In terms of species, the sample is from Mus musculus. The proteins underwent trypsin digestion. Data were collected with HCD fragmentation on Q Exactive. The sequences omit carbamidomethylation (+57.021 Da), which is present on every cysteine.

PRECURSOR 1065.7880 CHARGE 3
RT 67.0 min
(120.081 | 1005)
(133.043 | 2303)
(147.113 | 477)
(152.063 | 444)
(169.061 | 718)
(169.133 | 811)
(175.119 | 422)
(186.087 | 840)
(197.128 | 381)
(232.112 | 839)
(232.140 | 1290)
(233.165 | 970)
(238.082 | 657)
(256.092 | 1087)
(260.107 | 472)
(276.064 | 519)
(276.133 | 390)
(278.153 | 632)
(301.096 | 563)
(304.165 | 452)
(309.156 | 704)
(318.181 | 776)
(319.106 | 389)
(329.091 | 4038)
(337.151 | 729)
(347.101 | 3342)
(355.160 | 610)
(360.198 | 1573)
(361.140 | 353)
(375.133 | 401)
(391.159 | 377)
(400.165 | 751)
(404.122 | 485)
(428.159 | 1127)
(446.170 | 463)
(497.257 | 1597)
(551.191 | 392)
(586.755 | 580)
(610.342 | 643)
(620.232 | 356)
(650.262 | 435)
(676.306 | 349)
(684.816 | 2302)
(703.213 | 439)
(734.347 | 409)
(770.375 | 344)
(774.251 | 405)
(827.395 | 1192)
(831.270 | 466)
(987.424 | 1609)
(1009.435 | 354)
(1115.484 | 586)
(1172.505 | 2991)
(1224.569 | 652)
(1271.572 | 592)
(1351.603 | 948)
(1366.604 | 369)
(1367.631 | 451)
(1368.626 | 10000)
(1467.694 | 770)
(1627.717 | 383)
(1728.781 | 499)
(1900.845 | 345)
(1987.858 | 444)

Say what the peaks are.
imm F	120.081
imm C(cam)	133.043
b2-H2O	169.061
VP-CO internal	169.133
y1	175.119
GQ internal	186.087
VP internal	197.128
CV-CO internal	232.112
y2	232.140
CV internal	260.107
CD internal	276.064
AGF internal	276.133
GFV internal	304.165
a3	319.106
b3-H2O	329.091
b3	347.101
y3	360.198
VCD internal	375.133
DAGF internal	391.159
CDAG internal	404.122
b4-H2O	428.159
b4	446.170
y4	497.257
y10++	586.755
y5	610.342
y12-NH3++	676.306
y12++	684.816
b6-H2O	703.213
y13++	734.347
y6	770.375
b7-H2O	774.251
y7	827.395
b8-H2O	831.270
y8	987.424
y9	1115.484
y10	1172.505
y11	1271.572
y12-NH3	1351.603
y25-H2O++	1366.604
y12	1368.626
y13	1467.694
y14	1627.717
y15	1728.781
y18	1987.858

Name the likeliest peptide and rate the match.
EGCVCDAGFVLSGDTCVPVGQCGCLHQGR [0.99]

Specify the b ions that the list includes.
b3 and b4.